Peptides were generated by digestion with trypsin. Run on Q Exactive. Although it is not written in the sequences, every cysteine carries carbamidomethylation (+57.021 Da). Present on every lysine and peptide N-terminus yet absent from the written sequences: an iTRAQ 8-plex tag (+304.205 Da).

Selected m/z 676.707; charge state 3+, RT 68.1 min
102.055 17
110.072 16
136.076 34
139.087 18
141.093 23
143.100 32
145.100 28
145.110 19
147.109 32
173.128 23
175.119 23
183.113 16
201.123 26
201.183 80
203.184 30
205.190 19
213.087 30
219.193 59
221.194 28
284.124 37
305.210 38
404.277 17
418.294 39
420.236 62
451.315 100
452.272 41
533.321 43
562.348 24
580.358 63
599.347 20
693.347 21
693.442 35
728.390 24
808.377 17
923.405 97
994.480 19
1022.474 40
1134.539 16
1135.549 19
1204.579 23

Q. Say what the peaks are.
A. 451.315 is y1; 580.358 is y2; 693.442 is y3; 420.236 is b1; 533.321 is b2; 693.347 is b3; 808.377 is b4; 923.405 is b5; 1022.474 is b6; 1135.549 is b7; 562.348 is y2-H2O; 1204.579 is b8-H2O; 994.480 is a6; 173.128 is internal-LS-CO; 183.113 is internal-LS-H2O; 201.123 is internal-LS; 102.055 is imm E; 305.210 is whole tag

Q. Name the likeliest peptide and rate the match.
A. DICN[Deamidated]DVLSLLEK
Probability correct: 0.99

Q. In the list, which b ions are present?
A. b1, b2, b3, b4, b5, b6 and b7.